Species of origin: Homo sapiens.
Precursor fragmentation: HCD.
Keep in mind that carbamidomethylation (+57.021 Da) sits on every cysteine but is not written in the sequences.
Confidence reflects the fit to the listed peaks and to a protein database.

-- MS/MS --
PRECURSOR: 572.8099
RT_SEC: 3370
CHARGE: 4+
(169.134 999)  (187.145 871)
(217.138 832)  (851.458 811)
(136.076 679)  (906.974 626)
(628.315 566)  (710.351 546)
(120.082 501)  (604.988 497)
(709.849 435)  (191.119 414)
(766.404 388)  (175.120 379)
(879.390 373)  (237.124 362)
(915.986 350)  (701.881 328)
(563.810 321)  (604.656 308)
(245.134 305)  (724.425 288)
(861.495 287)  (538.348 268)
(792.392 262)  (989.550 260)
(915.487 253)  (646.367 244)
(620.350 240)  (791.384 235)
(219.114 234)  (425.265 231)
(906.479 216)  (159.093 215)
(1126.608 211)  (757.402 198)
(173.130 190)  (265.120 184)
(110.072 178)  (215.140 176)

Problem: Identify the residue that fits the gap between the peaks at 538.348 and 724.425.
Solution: Delta = 186.077; match: tryptophan (W) (residue mass 186.079).

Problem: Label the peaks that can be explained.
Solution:
175.12: y1
425.27: y3
538.35: y4
724.43: y5
861.50: y6
989.55: y7
1126.61: y8
563.81: y8^2
620.35: y9^2
701.88: y10^2
766.40: y11^2
851.46: y13^2
915.49: y14^2
245.13: b2
757.40: y11-H2O^2
906.48: y14-H2O^2
906.97: y14-NH3^2
217.14: a2
187.15: internal TL-CO
215.14: internal TL
110.07: H immonium
136.08: Y immonium
159.09: W immonium
915.99: y14^2 isotope

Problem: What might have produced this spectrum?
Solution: LMTLQGLEYLHQHWILHR
Estimated confidence: 99%

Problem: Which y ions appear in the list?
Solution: y1, y3, y4, y5, y6, y7, y8, y9, y10, y11, y13 and y14.